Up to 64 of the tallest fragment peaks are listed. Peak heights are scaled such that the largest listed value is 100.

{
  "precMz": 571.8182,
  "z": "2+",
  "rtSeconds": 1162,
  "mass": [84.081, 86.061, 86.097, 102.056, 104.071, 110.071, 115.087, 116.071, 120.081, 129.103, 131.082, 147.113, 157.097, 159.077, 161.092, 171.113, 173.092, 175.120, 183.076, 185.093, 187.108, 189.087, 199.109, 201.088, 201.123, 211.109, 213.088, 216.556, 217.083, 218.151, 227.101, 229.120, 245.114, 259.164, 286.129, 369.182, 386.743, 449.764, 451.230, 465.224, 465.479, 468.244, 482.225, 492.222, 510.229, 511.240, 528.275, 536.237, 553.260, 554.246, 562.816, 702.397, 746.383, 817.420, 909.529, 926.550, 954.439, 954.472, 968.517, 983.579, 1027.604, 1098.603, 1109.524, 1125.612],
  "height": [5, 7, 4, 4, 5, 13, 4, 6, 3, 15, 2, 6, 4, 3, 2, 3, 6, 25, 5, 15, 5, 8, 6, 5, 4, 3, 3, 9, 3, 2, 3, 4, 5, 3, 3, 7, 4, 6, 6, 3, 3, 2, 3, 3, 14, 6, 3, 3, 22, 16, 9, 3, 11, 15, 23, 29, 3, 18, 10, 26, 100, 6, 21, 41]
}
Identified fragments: 175.120 [y1], 926.550 [y7], 1027.604 [y8], 217.083 [b2], 968.517 [b8], 909.529 [y7-NH3], 189.087 [a2], 562.816 [parent-H2O++], 468.244 [internal PQLE], 84.081 [immonium K-NH3], 86.097 [immonium L/I], 102.056 [immonium E]
Possible peptides:
1. DTPQLERKR: moderate, 80%

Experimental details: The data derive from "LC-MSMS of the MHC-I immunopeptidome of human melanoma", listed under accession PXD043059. organism=Homo sapiens. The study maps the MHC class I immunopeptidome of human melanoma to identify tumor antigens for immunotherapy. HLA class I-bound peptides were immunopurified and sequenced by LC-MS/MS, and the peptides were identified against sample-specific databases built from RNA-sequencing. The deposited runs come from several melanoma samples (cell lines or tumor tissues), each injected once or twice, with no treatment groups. Recorded for this sample: extract: MHC class I immunoprecipitated peptides. The peptides went into the measurement without being digested by a protease. For these measurements the instrument was orbitrap.